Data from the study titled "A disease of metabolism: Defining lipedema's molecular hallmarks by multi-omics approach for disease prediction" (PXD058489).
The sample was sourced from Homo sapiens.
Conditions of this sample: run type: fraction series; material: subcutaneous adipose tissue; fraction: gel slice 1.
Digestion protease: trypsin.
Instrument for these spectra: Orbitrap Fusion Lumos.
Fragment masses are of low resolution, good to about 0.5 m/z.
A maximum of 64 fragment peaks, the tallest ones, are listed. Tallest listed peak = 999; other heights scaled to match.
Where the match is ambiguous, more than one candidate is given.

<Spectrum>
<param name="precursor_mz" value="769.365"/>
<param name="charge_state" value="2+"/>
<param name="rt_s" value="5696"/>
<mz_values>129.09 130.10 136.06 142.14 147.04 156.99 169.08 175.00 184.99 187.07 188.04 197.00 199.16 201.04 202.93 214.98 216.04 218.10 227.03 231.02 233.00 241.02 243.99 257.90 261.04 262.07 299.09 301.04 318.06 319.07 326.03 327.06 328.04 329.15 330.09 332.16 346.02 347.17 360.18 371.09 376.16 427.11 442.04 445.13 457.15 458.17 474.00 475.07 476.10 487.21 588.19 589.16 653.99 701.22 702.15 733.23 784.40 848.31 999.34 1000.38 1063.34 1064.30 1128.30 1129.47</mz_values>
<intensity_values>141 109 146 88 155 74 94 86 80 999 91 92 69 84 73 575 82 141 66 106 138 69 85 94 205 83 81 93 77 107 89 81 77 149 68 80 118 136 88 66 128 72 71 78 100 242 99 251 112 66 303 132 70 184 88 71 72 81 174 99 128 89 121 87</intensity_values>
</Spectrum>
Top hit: DVMEGSAM(ox)LIQEAK (secure, 99%)
Mods: oxidation on M8
Elemental formula: C63H108N16O24S2
Calculated mass: 1536.7164 Da
From protein: Talin-2 (TLN2, Q9Y4G6)
Protein positions: 1159-1172
Organism: Homo sapiens
Peak identities:
- y1, 147.04
- a2, 187.07
- b2-H2O, 197.00
- y2-NH3, 201.04
- b2, 214.98
- y2, 218.10
- a3, 318.06
- b3, 346.02
- y3, 347.17
- y4-H2O or b4-H2O, 457.15
- b4 or y4, 475.07
- y5, 588.19
- y5 isotope, 589.16
- y6, 701.22
- y6 isotope, 702.15
- y7, 848.31
- b10 or y10, 1063.34